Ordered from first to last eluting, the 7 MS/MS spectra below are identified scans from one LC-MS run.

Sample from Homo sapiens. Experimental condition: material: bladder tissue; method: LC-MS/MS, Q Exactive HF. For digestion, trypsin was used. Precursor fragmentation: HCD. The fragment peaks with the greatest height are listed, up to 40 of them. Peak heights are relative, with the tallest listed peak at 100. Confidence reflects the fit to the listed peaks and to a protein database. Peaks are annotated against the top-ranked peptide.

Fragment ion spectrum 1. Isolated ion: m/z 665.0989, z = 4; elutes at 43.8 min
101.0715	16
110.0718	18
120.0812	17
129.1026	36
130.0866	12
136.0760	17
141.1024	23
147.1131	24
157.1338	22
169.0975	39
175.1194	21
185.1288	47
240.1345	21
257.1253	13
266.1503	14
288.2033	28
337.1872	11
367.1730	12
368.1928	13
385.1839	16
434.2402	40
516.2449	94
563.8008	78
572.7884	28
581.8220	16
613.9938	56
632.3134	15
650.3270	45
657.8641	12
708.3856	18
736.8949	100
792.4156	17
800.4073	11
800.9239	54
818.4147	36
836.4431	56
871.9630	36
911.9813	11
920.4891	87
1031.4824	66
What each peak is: a1 101.0715, internal PA-CO 141.1024, internal AL-CO 157.1338, internal PA 169.0975, y1 175.1194, internal AL 185.1288, internal APA 240.1345, b2 257.1253, internal PPA 266.1503, y2 288.2033, internal PAPA 337.1872, b3-H2O 367.1730, internal PAAQ 368.1928, b3 385.1839, internal PPAPA 434.2402, y18+++ 613.9938, b6-H2O 632.3134, b6 650.3270, y12++ 657.8641, y13++ 708.3856, y14++ 736.8949, y15-NH3++ 792.4156, b8-H2O 800.4073, y15++ 800.9239, b8 818.4147, y16++ 836.4431, y17++ 871.9630, y18-NH3++ 911.9813, y18++ 920.4891
Best match: QQQPPAPAPAAQGTSSRPQASALELR
Certainty: strong
Modifications: none
Monoisotopic mass: 2656.3681 Da
Precursor mass error: -0.6 ppm
Bonds covered: 12 of 25
Measured neutral mass: 2656.366 Da
Stretches of unproven order: P4-A6, P7-A8, S15-E24

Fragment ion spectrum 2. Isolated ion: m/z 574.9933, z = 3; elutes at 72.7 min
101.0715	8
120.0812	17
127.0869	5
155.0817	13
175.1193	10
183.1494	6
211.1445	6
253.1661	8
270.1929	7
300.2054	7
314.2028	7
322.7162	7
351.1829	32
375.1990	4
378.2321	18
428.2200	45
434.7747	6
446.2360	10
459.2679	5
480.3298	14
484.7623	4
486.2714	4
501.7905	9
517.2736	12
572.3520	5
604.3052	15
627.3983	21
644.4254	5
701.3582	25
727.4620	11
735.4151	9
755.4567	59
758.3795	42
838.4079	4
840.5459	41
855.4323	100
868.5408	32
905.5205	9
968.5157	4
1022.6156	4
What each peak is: imm. Q 101.0715, imm. F 120.0812, b2-NH3++ 127.0869, internal PG 155.0817, y1 175.1193, internal PL-CO 183.1494, internal PL 211.1445, b2-NH3 253.1661, b2 270.1929, b5++ 314.2028, y7++ 351.1829, y3 375.1990, b6++ 378.2321, y9++ 428.2200, b7++ 434.7747, y4 446.2360, b4 480.3298, y10++ 484.7623, internal PLFQ 486.2714, y5 517.2736, y6 604.3052, b5 627.3983, y7 701.3582, a6 727.4620, b6 755.4567, y8 758.3795, y9-NH3 838.4079, a7 840.5459, y9 855.4323, b7 868.5408, y10 968.5157, b9 1022.6156
Best match: LRPLFQLPGPSAAAER
Certainty: very strong
Modifications: none
Monoisotopic mass: 1721.9577 Da
Precursor mass error: +0.2 ppm
Bonds covered: 12 of 15
Measured neutral mass: 1721.958 Da
Stretches of unproven order: L1-R2, P3-L4, A14-E15

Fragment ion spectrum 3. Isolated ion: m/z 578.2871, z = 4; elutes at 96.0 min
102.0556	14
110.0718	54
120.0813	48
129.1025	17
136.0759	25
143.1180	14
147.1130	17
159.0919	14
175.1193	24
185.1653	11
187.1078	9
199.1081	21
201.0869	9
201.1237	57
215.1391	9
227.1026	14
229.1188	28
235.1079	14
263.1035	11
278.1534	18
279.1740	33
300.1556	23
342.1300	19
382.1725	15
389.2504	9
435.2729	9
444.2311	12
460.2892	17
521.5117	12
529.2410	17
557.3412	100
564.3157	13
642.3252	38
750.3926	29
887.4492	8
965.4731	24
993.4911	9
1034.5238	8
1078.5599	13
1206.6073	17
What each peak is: imm. E 102.0556, imm. H 110.0718, imm. F 120.0813, imm. W 159.0919, y1 175.1193, a2 201.1237, b2 229.1188, internal PED 342.1300, y3 435.2729, y6++ 444.2311, y4 564.3157, y5 750.3926, y6 887.4492, y7 1034.5238, y9 1206.6073
Best match: VEPEDVANHLTAFHWELFR
Certainty: strong
Modifications: none
Monoisotopic mass: 2309.1229 Da
Precursor mass error: -1.6 ppm
Bonds covered: 8 of 18
Measured neutral mass: 2309.119 Da
Stretches of unproven order: V1-E2, P3-L10, T11-A12, L17-F18

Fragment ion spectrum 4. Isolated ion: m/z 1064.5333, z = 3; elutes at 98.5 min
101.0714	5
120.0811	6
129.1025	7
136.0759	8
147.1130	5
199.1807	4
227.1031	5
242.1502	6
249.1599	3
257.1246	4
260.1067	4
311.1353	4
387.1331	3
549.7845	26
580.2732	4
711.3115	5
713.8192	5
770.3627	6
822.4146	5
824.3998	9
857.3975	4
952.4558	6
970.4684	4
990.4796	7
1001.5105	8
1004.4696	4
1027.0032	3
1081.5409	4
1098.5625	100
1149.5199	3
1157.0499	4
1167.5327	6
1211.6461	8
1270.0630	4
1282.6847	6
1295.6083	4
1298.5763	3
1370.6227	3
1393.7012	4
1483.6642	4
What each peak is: imm. Q 101.0714, imm. F 120.0811, y1-H2O 129.1025, imm. Y 136.0759, y1 147.1130, internal PE 227.1031, internal QL 242.1502, internal QQ 257.1246, internal MQ 260.1067, y9++ 549.7845, internal PPEQQ 580.2732, internal PPEQQM 711.3115, b11++ 713.8192, b12++ 770.3627, b7 857.3975, b16++ 990.4796, y8 1001.5105, b8 1004.4696, y9-NH3 1081.5409, y9 1098.5625, b9-H2O 1149.5199, b9 1167.5327, y10 1211.6461, y11 1282.6847, b10 1298.5763
Best match: EVQKENEFYMQLLQQALPPEQQMLQK picked at isotope +1
Certainty: strong
Modifications: none
Monoisotopic mass: 3189.5839 Da
Bonds covered: 11 of 25
Measured neutral mass: 3190.578 Da (M+1 peak)
Stretches of unproven order: E1-E7, L13-Q15, P19-Q25

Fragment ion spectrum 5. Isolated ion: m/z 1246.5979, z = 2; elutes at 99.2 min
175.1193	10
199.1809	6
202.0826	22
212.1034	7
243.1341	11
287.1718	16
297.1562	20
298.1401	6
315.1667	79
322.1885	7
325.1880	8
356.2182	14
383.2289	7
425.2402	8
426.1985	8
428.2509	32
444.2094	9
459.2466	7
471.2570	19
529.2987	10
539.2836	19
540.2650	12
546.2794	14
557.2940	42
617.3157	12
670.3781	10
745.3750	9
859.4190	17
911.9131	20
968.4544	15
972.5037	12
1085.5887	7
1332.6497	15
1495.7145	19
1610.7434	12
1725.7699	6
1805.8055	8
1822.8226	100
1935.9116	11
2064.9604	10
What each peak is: y1 175.1193, b2 202.0826, internal IE 243.1341, a3 287.1718, b3-H2O 297.1562, b3-NH3 298.1401, b3 315.1667, y2 322.1885, internal LIE 356.2182, b4 428.2509, y3 459.2466, a5 529.2987, b5-H2O 539.2836, b5-NH3 540.2650, y4 546.2794, b5 557.2940, y5 617.3157, b6 670.3781, y6 745.3750, y7 859.4190, y15++ 911.9131, y16++ 968.4544, y8 972.5037, y9 1085.5887, y11 1332.6497, y12 1495.7145, y13 1610.7434, y14 1725.7699, y15-NH3 1805.8055, y15 1822.8226, y16 1935.9116, y17 2064.9604
Best match: NSLIELPDDYSC(+57.02)LLNQASHFR
Certainty: very strong
Modifications: carbamidomethylation on C12
Monoisotopic mass: 2491.1802 Da
Precursor mass error: +0.4 ppm
Bonds covered: 18 of 20
Measured neutral mass: 2491.181 Da
Stretches of unproven order: N1-S2, S11-C12

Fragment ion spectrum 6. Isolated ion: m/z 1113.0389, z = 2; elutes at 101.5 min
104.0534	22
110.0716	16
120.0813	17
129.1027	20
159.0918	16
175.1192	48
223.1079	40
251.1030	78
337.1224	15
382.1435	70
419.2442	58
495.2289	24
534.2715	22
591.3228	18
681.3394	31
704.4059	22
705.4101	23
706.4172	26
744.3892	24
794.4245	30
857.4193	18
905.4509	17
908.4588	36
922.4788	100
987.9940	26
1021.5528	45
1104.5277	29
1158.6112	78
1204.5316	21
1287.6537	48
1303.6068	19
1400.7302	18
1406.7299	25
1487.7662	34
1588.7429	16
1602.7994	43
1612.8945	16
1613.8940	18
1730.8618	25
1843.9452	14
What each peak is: imm. M 104.0534, imm. H 110.0716, imm. F 120.0813, y1 175.1192, a2 223.1079, b2 251.1030, b3 382.1435, y3 419.2442, b4 495.2289, y4 534.2715, y5 681.3394, y12++ 744.3892, y6 794.4245, y14-NH3++ 857.4193, y7-NH3 905.4509, y7 922.4788, y16++ 987.9940, y8 1021.5528, prec-NH3++ 1104.5277, y9 1158.6112, b10 1204.5316, y10 1287.6537, b11 1303.6068, y11 1400.7302, y12 1487.7662, y13 1602.7994, y14 1730.8618, y15 1843.9452
Best match: SYMLQDSLEHVQLFDLMR
Certainty: very strong
Modifications: none
Monoisotopic mass: 2224.0657 Da
Precursor mass error: -1.1 ppm
Bonds covered: 15 of 17
Measured neutral mass: 2224.063 Da
Stretches of unproven order: S1-Y2, L16-M17

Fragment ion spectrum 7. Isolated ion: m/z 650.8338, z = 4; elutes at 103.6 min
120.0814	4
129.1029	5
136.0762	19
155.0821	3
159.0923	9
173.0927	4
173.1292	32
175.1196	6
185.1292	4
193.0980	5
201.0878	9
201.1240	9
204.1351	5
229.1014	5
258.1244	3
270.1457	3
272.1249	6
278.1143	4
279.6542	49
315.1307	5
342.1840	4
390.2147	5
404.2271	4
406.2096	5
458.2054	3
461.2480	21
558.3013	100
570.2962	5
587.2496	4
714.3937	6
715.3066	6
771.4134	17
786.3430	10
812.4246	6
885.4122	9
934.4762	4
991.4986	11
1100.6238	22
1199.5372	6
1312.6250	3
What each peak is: imm. Y 136.0762, internal PG 155.0821, imm. W 159.0923, a2 173.0927, y1 175.1196, internal LA 185.1292, b2 201.0878, internal AW 258.1244, b3 272.1249, internal GYG 278.1143, y6++ 279.6542, internal AQD 315.1307, y4 404.2271, b4 458.2054, y5 461.2480, y6 558.3013, b5 587.2496, y8 714.3937, b7 715.3066, y9 771.4134, b8 786.3430, b9 885.4122, y10 934.4762, y11 991.4986, b12 1199.5372, b13 1312.6250
Best match: AEAWEGAAVAQDLLALGYGGVPGAASR
Certainty: very strong
Modifications: none
Monoisotopic mass: 2599.3031 Da
Precursor mass error: +1.2 ppm
Bonds covered: 17 of 26
Measured neutral mass: 2599.306 Da
Stretches of unproven order: A1-E2, G6-A7, A10-D12, L14-L16, G20-V21, A24-S26